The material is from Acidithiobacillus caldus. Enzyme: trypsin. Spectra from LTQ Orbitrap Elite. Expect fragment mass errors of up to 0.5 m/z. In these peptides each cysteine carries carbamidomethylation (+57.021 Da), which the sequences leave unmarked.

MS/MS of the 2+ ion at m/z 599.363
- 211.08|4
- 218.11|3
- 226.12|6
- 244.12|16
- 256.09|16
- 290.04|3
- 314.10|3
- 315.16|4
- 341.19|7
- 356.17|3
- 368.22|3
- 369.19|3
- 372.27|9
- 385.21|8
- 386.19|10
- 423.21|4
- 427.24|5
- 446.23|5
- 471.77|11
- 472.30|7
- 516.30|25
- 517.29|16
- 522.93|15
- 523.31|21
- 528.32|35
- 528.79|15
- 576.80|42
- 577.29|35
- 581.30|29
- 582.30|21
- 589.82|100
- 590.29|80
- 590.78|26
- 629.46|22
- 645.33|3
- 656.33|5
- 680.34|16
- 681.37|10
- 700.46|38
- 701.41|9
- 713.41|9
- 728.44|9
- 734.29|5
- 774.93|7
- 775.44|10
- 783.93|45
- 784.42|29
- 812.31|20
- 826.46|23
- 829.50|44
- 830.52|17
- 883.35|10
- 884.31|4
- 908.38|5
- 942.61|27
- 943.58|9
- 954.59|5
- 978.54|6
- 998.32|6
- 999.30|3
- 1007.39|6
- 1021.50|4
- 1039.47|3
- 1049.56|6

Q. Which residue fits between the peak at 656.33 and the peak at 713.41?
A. The distance between the peaks is 57.08, which fits the residue mass of glycine (G), 57.02.

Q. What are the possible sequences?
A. AAILEASGLKPK - firm, 99%

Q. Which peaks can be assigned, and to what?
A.
  244.12 y2
  372.27 y3
  629.46 y6
  315.16 y6 2+
  700.46 y7
  829.50 y8
  942.61 y9
  471.77 y9 2+
  528.32 y10 2+
  256.09 b3
  369.19 b4
  656.33 b7
  713.41 b8
  826.46 b9
  954.59 b10
  226.12 y2-H2O
  341.19 a4
  590.29 precursor-H2O 2+
  701.41 y7 iso1
  830.52 y8 iso1
  943.58 y9 iso1

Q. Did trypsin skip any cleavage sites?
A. None were missed.

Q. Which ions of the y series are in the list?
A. y2, y3, y6, y7, y8, y9 and y10.